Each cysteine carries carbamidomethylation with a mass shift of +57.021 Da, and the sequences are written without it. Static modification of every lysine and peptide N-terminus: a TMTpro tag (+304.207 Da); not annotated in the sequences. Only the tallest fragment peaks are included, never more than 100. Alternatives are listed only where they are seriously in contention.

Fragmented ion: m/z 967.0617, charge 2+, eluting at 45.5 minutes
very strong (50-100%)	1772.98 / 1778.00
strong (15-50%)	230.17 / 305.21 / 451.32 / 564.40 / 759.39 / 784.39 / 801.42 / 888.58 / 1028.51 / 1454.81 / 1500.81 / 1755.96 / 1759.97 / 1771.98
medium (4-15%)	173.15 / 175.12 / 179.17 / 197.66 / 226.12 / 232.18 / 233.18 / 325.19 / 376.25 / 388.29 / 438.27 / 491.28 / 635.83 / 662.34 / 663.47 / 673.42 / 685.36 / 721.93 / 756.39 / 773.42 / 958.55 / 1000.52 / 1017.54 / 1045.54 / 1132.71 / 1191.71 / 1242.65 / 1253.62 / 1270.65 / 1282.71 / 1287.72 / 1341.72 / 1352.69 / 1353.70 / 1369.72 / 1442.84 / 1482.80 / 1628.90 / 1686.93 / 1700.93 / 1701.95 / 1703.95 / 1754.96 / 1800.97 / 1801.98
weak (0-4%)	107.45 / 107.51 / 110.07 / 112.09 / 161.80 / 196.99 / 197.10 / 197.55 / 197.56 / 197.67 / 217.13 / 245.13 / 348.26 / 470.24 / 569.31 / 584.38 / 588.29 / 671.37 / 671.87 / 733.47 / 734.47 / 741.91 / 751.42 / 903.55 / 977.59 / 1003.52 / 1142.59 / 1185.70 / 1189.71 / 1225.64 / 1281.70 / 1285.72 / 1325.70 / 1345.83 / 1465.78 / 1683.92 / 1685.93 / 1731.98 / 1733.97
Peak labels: 451.32 y1 +K | 564.40 y2 +I | 663.47 y3 +V | 888.58 y5 +PQ | 1132.71 y7 +PF | 1345.83 y9 +GR | 673.42 y9++ | 1442.84 y10 +D[Dehydrated] | 721.93 y10++ | 376.25 b1 +A | 491.28 b2 +D | 588.29 b3 +D[Dehydrated] | 801.42 b5 +GR | 1045.54 b7 +PF | 1142.59 b8 +P | 1270.65 b9 +Q | 635.83 b9++ | 1369.72 b10 +V | 685.36 b10++ | 1482.80 b11 +I | 741.91 b11++ | 784.39 b5-NH3 | 1028.51 b7-NH3 | 1253.62 b9-NH3 | 1352.69 b10-NH3 | 1465.78 b11-NH3 | 348.26 a1 | 773.42 a5 | 1017.54 a7 | 1242.65 a9 | 1341.72 a10 | 1454.81 a11 | 958.55 precursor-NH3++ | 325.19 int PQV | 438.27 int PQVI | 470.24 int PFPQ | 569.31 int PFPQV | 112.09 imm. R-NH3 | 305.21 tag ion | 1353.70 b10-NH3 iso1
Candidates:
#1 ADD[Dehydrated]GRPFPQVIK | 0.90
Modified residues: dehydration on D3
Theoretical neutral mass: 1932.1078 Da
Explained intensity: 40%
Backbone bonds with an ion: 9 of 11
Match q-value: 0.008
Protein: Fructose-bisphosphate aldolase A (ALDOA, P04075)
Position in protein: 88-99
Neutral mass: 1932.109 Da

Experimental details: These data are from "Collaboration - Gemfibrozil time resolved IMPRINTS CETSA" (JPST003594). The sample derives from Homo sapiens. The sample: strain: PC3; fraction: 12. Proteins were proteolysed with trypsin. Fragmentation was carried out by HCD, with Q Exactive as the instrument.